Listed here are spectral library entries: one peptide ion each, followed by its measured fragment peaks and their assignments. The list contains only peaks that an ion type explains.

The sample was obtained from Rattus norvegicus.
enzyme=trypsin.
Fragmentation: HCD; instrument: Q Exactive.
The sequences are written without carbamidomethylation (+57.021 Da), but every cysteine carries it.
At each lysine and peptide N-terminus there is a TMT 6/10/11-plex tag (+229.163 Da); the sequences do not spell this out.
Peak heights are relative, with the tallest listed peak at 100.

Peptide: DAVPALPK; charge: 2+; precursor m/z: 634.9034
169.0969;4.9(int PA) 230.1697;44.7(tag ion) 345.1971;21.7(b1) 376.2753;15.8(y1) 388.2389;14.1(a2) 416.2334;54.0(b2) 473.3275;100.0(y2) 487.3078;24.5(a3)
515.3019;67.0(b3) 586.4104;14.4(y3) 612.3575;5.6(b4) 683.3915;19.8(b5) 754.5010;65.8(y5) 796.4790;21.1(b6) 853.5707;3.9(y6)
Confidence: very strong

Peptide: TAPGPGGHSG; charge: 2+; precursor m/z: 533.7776
110.0715;100.0(H immonium) 167.0927;10.7(int GH-CO) 195.0879;5.8(int GH) 225.0984;5.9(int HS) 230.1701;10.8(tag ion) 282.1194;9.5(y3-H2O) 300.1301;7.9(y3) 303.2227;4.2(a1)
331.2172;14.2(b1) 366.1767;1.9(int PGPGG) 374.2601;6.7(a2) 384.2415;2.6(b2-H2O) 402.2544;32.0(b2) 452.7450;8.1(b8++) 496.2609;2.1(b9++) 511.2248;4.4(y6)
524.7734;7.9(precursor-H2O++) 528.3334;2.0(a4) 556.3288;31.1(b4) 647.2874;2.1(y8-H2O) 665.2966;4.1(y8) 682.4041;1.9(a6) 710.4026;13.6(b6) 739.4296;7.9(a7)
767.4238;53.5(b7)
Confidence: very strong

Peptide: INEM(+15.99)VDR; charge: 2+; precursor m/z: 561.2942
112.0871;2.5(R-NH3 immonium) 158.0922;5.4(y1-NH3) 175.1188;36.8(y1) 230.1699;16.0(tag ion) 273.1188;5.0(y2-NH3) 315.2590;5.3(a1) 343.2538;6.6(b1) 372.1867;1.5(y3-NH3)
389.2133;1.5(y3) 429.3020;2.2(a2) 457.2965;5.1(b2) 472.2505;4.7(y4-CH4SO) 529.2950;100.0(precursor-CH4SO++) 552.2883;1.6(precursor-H2O++) 558.3444;6.7(a3) 586.3387;12.5(b3)
669.3757;8.2(b4-CH4SO) 715.3350;5.7(y6-CH4SO) 733.3751;1.9(b4) 768.4436;3.7(b5-CH4SO) 883.4728;10.8(b6-CH4SO)
Confidence: very strong

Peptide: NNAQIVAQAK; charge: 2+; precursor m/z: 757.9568
230.1699;100.0(tag ion) 344.2126;53.8(b1) 447.3126;24.7(y2) 458.2563;25.2(b2) 529.2915;28.3(b3) 646.4084;30.6(y4) 657.3497;71.2(b4) 745.4745;46.5(y5)
749.4425;27.4(precursor-NH3++) 770.4330;59.6(b5) 869.5005;28.9(b6) 940.5425;21.4(b7) 1068.5978;19.6(b8)
Confidence: very strong

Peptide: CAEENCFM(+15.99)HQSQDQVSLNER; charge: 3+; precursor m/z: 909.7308
110.0716;100.0(H immonium) 120.0809;44.6(F immonium) 133.0430;11.6(C(cam) immonium) 175.1190;33.9(y1) 230.1702;14.4(tag ion) 244.0927;9.0(int EN) 266.1243;12.7(int HQ) 390.2006;12.5(b1)
461.2376;10.8(b2) 590.2799;22.3(b3) 618.3199;28.1(y5) 719.3233;22.3(b4) 833.3655;24.2(b5) 845.4481;37.2(y7) 960.4760;16.2(y8) 965.4001;12.5(a6)
993.3948;27.6(b6) 1088.5311;13.9(y9) 1112.4692;16.7(a7) 1140.4614;23.2(b7) 1175.5643;53.7(y10) 1223.5022;20.8(b8-CH4SO) 1224.5044;22.2(b8-CH4SO M+1) 1286.6046;16.0(y11-NH3)
1303.6238;21.8(y11)
Confidence: very strong

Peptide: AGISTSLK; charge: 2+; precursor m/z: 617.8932
230.1701;100.0(tag ion) 273.2125;22.9(a1) 301.2072;22.4(b1) 330.2342;3.3(a2) 358.2285;26.2(b2) 376.2755;50.8(y1) 443.3175;17.5(a3) 471.3125;23.0(b3)
489.3610;9.4(y2) 558.3458;8.9(b4) 576.3918;17.4(y3) 608.8879;9.0(precursor-H2O++) 659.3932;9.2(b5) 677.4393;9.1(y4) 746.4218;17.9(b6) 764.4720;28.6(y5)
859.5098;7.9(b7) 934.5773;22.6(y7)
Confidence: very strong